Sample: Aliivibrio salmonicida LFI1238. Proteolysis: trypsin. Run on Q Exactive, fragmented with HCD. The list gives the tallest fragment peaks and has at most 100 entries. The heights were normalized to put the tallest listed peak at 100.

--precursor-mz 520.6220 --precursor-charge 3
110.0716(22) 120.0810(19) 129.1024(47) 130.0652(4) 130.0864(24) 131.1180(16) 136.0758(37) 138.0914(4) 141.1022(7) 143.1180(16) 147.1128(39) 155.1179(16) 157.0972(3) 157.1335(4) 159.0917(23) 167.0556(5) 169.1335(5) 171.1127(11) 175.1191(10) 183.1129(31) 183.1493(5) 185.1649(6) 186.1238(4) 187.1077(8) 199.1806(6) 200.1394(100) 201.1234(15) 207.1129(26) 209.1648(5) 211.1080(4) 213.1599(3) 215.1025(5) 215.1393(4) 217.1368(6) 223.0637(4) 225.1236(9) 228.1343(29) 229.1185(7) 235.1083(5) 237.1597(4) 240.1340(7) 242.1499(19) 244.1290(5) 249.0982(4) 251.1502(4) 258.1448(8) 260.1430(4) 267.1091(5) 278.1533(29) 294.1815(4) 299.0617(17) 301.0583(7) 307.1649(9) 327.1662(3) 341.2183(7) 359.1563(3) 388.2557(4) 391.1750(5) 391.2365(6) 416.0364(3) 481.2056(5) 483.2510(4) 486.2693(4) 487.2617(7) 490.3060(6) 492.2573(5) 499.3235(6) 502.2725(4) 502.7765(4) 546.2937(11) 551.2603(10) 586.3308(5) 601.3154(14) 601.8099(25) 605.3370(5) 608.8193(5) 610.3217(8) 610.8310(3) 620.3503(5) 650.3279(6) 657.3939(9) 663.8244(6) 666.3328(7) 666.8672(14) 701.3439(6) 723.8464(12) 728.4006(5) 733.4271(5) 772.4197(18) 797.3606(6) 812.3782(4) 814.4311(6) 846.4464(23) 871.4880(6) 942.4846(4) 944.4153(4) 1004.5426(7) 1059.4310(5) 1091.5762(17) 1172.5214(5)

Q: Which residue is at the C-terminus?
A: The residue is lysine (K).

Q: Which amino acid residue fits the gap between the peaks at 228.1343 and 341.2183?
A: A residue mass of 113.0841, that of leucine or isoleucine (L/I), matches the observed gap of 113.0840.

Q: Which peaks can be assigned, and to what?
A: [(147.11, "y(1)"), (278.15, "y(2)"), (391.24, "y(3)"), (490.31, "y(4)"), (605.34, "y(5)"), (733.43, "y(6)"), (1004.54, "y(9)"), (502.78, "y(9)++"), (1091.58, "y(10)"), (546.29, "y(10)++"), (610.32, "y(11)++"), (666.87, "y(12)++"), (228.13, "b(2)"), (341.22, "b(3)"), (129.10, "y(1)-H2O"), (130.09, "y(1)-NH3"), (260.14, "y(2)-H2O"), (601.32, "y(11)-H2O++"), (601.81, "y(11)-NH3++"), (211.11, "b(2)-NH3"), (200.14, "a(2)"), (244.13, "internal SGV"), (359.16, "internal DKD")]

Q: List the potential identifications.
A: {"NLLQSGVDKDVIMK": "confident"}

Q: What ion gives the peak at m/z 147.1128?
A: The m/z 147.1128 peak is y(1), meaning the last residue (K), charge 1+.

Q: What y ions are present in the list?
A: y1, y2, y3, y4, y5, y6, y9, y10, y11 and y12.